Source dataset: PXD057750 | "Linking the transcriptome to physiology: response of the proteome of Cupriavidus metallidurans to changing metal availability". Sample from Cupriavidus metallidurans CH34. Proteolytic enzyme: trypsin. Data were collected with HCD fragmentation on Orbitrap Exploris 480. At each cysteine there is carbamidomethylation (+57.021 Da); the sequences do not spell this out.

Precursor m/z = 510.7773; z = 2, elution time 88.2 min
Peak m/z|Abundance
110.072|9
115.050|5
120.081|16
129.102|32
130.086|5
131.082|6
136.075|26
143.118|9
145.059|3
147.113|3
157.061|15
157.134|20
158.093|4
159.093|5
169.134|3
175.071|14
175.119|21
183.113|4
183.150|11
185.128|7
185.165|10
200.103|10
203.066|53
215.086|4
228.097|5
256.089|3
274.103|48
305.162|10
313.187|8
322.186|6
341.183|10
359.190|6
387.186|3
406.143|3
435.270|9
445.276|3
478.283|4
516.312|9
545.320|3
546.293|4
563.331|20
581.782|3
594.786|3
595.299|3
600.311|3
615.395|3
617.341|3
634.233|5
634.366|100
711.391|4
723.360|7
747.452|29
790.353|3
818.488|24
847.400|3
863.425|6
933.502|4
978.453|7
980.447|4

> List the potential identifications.
SDAIAQLFR (0.99)

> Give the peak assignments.
m/z 120.081: imm(F)
m/z 157.134: internal AI-28
m/z 158.093: y1-17
m/z 175.071: a2
m/z 175.119: y1
m/z 185.128: internal AI
m/z 200.103: internal AQ
m/z 203.066: b2
m/z 256.089: b3-18
m/z 274.103: b3
m/z 305.162: y2-17
m/z 313.187: internal IAQ
m/z 322.186: y2
m/z 359.190: a4
m/z 387.186: b4
m/z 435.270: y3
m/z 545.320: y4-18
m/z 563.331: y4
m/z 617.341: y5-17
m/z 634.366: y5
m/z 747.452: y6
m/z 818.488: y7

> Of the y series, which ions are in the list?
y1, y2, y3, y4, y5, y6 and y7.